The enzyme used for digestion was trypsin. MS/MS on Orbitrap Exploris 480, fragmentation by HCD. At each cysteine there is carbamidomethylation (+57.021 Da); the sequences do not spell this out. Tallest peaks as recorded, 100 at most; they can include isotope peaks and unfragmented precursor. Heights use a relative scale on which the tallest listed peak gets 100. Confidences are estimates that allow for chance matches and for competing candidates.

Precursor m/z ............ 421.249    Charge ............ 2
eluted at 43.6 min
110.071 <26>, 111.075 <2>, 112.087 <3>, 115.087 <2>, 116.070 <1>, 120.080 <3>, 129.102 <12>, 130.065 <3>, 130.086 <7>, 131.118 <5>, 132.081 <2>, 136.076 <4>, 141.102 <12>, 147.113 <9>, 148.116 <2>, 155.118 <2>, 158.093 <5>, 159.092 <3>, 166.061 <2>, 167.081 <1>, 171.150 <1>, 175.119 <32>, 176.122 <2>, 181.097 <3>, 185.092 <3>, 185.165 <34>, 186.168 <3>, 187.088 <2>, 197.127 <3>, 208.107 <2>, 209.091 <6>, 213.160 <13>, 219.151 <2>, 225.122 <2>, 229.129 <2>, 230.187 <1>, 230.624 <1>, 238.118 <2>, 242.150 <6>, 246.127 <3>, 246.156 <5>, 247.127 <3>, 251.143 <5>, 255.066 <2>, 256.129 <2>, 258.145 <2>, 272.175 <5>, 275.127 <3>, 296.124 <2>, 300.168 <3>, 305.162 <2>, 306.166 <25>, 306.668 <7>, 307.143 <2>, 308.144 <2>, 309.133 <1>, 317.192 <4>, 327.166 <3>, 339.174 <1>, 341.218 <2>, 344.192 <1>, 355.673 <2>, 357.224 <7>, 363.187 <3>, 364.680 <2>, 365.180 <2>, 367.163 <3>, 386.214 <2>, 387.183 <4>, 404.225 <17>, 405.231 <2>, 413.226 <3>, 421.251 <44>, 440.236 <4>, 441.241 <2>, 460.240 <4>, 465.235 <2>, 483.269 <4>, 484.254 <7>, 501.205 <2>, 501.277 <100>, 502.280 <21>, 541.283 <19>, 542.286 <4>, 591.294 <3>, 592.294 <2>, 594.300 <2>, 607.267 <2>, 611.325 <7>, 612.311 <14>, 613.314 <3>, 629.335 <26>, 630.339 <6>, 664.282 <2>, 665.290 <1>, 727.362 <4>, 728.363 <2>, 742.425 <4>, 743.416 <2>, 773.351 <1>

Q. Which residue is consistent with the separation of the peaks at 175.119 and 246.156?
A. The peaks are 71.037 apart, matching alanine (A) with residue mass 71.037.

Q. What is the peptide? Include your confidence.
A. VLQPSAAR
Estimated confidence: 99%

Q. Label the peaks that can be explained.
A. 112.087 = imm R-NH3, 158.093 = y1-NH3, 167.081 = PS-H2O internal, 175.119 = y1, 176.122 = y1 iso1, 185.092 = PS internal, 185.165 = a2, 186.168 = a2 iso1, 213.160 = b2, 229.129 = y2-NH3, 238.118 = PSA-H2O internal, 242.150 = LQ internal, 246.156 = y2, 251.143 = y5(2+), 256.129 = PSA internal, 300.168 = y3-NH3, 306.166 = y6-H2O(2+), 306.668 = y6-H2O(2+) iso1, 317.192 = y3, 327.166 = PSAA internal, 341.218 = b3, 386.214 = y4-H2O, 404.225 = y4, 405.231 = y4 iso1, 483.269 = y5-H2O, 484.254 = y5-NH3, 501.277 = y5, 502.280 = y5 iso1, 611.325 = y6-H2O, 612.311 = y6-NH3, 613.314 = y6-NH3 iso1, 629.335 = y6, 630.339 = y6 iso1, 742.425 = y7